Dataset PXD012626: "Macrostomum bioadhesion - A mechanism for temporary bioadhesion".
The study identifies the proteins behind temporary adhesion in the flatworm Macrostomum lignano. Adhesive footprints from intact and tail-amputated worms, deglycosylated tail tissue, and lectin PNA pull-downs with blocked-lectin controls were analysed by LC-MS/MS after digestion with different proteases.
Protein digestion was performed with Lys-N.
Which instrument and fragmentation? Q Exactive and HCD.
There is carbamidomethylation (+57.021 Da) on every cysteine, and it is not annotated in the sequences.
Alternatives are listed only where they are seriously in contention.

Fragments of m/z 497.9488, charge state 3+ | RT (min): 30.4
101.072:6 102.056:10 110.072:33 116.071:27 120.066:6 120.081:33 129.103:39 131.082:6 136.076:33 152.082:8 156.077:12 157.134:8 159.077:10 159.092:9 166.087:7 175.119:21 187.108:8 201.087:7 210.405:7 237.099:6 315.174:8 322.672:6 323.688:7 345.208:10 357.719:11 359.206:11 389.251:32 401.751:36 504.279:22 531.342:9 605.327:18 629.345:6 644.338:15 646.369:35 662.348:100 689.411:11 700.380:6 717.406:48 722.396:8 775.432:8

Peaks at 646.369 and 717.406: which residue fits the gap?
The gap equals 71.037 and corresponds to alanine (A), which has a residue mass of 71.037.

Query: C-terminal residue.
R, arginine.

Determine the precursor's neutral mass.
1490.825 Da = 3 × (m/z − 1.00728).

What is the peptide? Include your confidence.
KRFVDAIGTDTLR 99%

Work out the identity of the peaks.
662.348,y6
717.406,b6
646.369,b5
120.081,imm. F
389.251,y3
504.279,y4
175.119,y1
605.327,y5
644.338,y6-H2O
689.411,a6
359.206,b6++
159.077,int GT
531.342,b4
775.432,y7
315.174,b5-NH3++
323.688,b5++
629.345,b5-NH3
131.082,int GT-CO
322.672,y6-H2O++
700.380,b6-NH3

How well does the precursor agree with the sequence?
The computed m/z is 497.9475; the error is therefore +2.7 ppm.

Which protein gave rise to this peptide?
Major vault protein (A0A1I8JD39), residues 789 to 801.

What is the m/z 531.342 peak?
m/z 531.342 is assigned as b4, that is, the first 4 residues (KRFV), charge 1+.